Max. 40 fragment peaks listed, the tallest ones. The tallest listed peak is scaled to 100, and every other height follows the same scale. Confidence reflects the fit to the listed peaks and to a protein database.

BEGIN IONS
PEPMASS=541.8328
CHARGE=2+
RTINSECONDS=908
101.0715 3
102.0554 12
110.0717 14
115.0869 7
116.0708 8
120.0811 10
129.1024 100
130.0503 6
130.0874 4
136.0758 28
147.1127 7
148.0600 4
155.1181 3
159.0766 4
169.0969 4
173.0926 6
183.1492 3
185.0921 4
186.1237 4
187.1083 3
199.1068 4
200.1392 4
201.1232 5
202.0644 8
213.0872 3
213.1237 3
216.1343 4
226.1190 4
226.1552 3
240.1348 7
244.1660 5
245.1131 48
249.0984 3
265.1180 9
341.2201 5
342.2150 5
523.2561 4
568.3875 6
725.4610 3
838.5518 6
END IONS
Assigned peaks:
148.0600 → y1 +E
245.1131 → y2 +P
342.2150 → b4
725.4610 → b8
838.5518 → b9 +I
130.0503 → y1-H2O
115.0869 → a2
102.0554 → immonium E
Plausible peptides:
#1 AAKAVGKVIPE | very likely
Modified residues: none | Chemical formula: C49H87N13O14 | Mass error: +1.4 ppm | Bond coverage: 4 of 10 | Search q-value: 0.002 | Order taken from the database: A1-A4, V5-V8

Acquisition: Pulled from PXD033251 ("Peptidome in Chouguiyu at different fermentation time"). The sample was prepared from Siniperca chuatsi. The study profiles the peptidome of Chouguiyu, a traditional fermented mandarin fish, after 0, 4 and 8 days of fermentation, with three samples per time point. It aims to identify ACE inhibitory peptides, their precursor proteins, and the microbes whose proteases may form them. Data were acquired on peptides that had not been treated with a protease. Instrument = Q Exactive HF; fragmentation = HCD.